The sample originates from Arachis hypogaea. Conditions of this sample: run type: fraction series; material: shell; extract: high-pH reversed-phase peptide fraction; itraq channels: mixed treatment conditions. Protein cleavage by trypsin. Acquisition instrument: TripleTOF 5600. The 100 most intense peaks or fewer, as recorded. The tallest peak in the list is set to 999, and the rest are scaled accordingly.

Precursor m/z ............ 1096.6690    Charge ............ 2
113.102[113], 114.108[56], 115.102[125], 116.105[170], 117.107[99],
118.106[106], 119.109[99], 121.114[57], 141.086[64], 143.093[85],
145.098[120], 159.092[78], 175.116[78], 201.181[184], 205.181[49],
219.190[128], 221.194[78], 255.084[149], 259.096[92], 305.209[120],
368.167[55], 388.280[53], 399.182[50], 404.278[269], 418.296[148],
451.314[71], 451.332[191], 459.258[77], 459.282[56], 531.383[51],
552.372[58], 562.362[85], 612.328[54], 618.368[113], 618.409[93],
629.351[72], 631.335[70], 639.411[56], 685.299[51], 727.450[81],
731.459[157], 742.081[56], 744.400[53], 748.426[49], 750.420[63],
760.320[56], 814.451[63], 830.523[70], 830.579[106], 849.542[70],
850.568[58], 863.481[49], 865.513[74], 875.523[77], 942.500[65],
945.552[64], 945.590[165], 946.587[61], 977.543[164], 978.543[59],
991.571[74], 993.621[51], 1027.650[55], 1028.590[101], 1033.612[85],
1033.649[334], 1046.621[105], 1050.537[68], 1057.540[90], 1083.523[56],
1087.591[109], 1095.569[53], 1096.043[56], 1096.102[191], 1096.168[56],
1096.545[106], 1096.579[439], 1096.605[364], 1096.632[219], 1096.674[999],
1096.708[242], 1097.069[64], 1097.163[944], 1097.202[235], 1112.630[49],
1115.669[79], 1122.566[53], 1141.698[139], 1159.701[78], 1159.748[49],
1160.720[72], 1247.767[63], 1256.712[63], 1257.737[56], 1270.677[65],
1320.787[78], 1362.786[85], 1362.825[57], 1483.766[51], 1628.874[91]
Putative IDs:
  (+304.21)-VVDLVDTLPSPLSTK(+304.21) - 99%
Formula: C85[13C]14H170N22[15N]2O30; Monoisotopic mass: 2191.2925 Da; Precursor mass error: +14.1 ppm; Bond coverage: 10 of 14; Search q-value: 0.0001; Protein: Glutamate decarboxylase (Ahy_A05g022651, A0A445D168); Residues: 443-457; Species: Arachis hypogaea; Observed mass: 2191.323 Da; Order taken from the database: V2-D3, P9-S10, P11-S13
Peak labels:
113.102,reporter
114.108,reporter
115.102,reporter
116.105,reporter
117.107,reporter
118.106,reporter
119.109,reporter
121.114,reporter
305.209,tag ion
404.278,b1
451.314,y1
552.372,y2
618.368,b3
731.459,b4
830.523,b5
849.542,y5
945.552,b6
1028.590,b7-H2O
1033.612,y7
1046.621,b7
1141.698,b8-H2O
1159.701,b8
1247.767,y9
1362.786,y10